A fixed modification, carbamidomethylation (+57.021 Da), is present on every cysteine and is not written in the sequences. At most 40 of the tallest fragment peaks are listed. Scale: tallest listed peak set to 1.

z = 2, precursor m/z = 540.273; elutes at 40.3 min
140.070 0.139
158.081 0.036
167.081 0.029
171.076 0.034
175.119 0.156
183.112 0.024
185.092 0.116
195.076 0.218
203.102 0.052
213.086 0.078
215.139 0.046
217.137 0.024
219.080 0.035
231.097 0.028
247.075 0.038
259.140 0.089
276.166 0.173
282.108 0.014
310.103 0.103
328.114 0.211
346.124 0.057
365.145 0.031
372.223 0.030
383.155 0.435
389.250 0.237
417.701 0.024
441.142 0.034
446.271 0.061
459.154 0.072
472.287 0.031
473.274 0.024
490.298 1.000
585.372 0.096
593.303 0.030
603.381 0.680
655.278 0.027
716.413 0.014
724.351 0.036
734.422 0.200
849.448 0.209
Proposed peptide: ETDMLTLTR - very high, 99%
PTMs: none | Monoisotopic mass: 1078.5329 Da | Share of listed intensity explained: 72% | Backbone bonds with an ion: 7 of 8 | Order not fixed by the main ion series: E1-T2
Peak identities:
y1	175.119
a2	203.102
b2-H2O	213.086
LT internal	215.139
DM-CO internal	219.080
b2	231.097
DM internal	247.075
y2-NH3	259.140
y2	276.166
b3-H2O	328.114
b3	346.124
y3-NH3	372.223
y3	389.250
b4-H2O	459.154
y4-H2O	472.287
y4-NH3	473.274
y4	490.298
y5-H2O	585.372
y5	603.381
y6-H2O	716.413
y6	734.422
y7	849.448

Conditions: The sample was taken from Homo sapiens. The data were collected using HCD fragmentation.